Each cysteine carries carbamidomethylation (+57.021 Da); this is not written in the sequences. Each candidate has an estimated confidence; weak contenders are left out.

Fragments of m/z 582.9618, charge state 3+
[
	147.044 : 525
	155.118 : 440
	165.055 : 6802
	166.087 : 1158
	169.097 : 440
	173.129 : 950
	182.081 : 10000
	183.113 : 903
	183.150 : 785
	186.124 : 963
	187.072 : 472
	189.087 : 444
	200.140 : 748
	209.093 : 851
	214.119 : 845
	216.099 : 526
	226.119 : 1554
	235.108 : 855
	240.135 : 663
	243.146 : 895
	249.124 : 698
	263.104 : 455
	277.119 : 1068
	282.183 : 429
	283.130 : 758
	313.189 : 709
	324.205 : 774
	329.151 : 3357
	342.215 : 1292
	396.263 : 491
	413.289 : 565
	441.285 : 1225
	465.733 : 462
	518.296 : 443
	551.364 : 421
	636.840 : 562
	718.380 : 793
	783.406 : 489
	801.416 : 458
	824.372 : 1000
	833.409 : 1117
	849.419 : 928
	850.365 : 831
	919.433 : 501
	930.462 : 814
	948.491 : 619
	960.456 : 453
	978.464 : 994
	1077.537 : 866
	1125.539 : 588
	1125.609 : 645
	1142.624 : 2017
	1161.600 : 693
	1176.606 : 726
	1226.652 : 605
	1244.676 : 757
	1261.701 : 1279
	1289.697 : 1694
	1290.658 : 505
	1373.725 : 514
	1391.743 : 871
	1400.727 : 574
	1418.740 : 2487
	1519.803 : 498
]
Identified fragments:
* 182.081 = y1 +Y
* 329.151 = y2 +F
* 243.146 = b2 +KN
* 342.215 = b3 +V
* 441.285 = b4 +V
* 1142.624 = b10
* 1289.697 = b11 +F
* 1418.740 = b12 +E
* 783.406 = b13(2+) +F
* 226.119 = b2-NH3
* 324.205 = b3-H2O
* 551.364 = b5-H2O
* 636.840 = b11-NH3(2+)
* 1400.727 = b12-H2O
* 413.289 = a4
* 1261.701 = a11
* 186.124 = int(NV-CO)
* 214.119 = int(NV)
* 216.099 = int(TN)
* 235.108 = int(DF-CO)
* 249.124 = int(FE-CO)
* 263.104 = int(DF)
* 277.119 = int(FE)
* 313.189 = int(NVV)
Likeliest peptide: KNVVKKDTNDFEFY
Probability correct: 0.99
Mods: none
Chemical formula: C80H119N19O25
Theoretical neutral mass: 1745.8625 Da
Precursor mass error: +0.6 ppm
Intensity explained: 51%
Source protein: Probable 26S proteasome regulatory subunit 6B (rpt-3, P46502)
Location: 400-413
Precursor neutral mass: 1745.864 Da

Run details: Sample from Caenorhabditis elegans. Conditions of this sample: strain: syp-4::ha(ie29); gfp::cosa-1(meIs8); genotype: HA-tagged SYP-4, GFP-tagged COSA-1; material: meiotic nuclei from germline; time: young adult (48 hours after L1); medium: peptone-enriched nematode growth medium with E. coli OP50; treatment: bait: anti-HA antibody (SYP-4::HA); extract: anti-HA immunoprecipitation, in-gel digestion. Protease: chymotrypsin.